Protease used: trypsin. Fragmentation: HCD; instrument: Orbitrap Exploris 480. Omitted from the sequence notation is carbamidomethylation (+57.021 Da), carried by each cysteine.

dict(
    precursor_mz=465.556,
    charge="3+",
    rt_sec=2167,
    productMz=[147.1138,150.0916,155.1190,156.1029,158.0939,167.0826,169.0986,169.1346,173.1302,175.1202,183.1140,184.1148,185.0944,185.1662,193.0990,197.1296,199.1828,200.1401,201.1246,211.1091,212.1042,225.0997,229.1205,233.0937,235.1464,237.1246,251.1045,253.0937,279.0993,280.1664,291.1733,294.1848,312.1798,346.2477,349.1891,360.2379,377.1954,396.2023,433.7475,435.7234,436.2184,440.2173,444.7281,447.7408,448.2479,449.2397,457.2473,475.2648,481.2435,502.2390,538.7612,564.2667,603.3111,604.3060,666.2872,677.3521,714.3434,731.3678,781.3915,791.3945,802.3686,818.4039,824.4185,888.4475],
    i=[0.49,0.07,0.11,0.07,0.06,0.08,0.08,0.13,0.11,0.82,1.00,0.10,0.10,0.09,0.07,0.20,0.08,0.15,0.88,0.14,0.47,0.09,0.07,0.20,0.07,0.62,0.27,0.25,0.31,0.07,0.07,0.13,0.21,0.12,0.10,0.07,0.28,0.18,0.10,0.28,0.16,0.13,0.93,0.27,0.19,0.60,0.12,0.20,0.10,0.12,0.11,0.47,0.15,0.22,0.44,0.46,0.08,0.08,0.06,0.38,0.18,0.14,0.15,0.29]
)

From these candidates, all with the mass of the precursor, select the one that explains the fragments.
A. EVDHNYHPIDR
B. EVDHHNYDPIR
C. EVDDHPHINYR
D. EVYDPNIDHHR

Select D (EVYDPNIDHHR). Matching b and y ions: 2 for A, 2 for B, 2 for C and 11 for D.

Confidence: 99%
Ions assigned: {"158.0939": "y1-NH3+", "175.1202": "y1+", "201.1246": "a2+", "211.1091": "b2-H2O+", "212.1042": "internal PN", "225.0997": "internal DH-CO", "229.1205": "b2+", "251.1045": "internal YD-CO", "253.0937": "internal DH", "279.0993": "internal YD", "312.1798": "y2+", "396.2023": "y6++", "435.7234": "y7-H2O++", "436.2184": "y7-NH3++", "440.2173": "internal DPNI", "444.7281": "y7++", "449.2397": "y3+", "502.2390": "y8++", "564.2667": "y4+", "677.3521": "y5+", "791.3945": "y6+", "888.4475": "y7+"}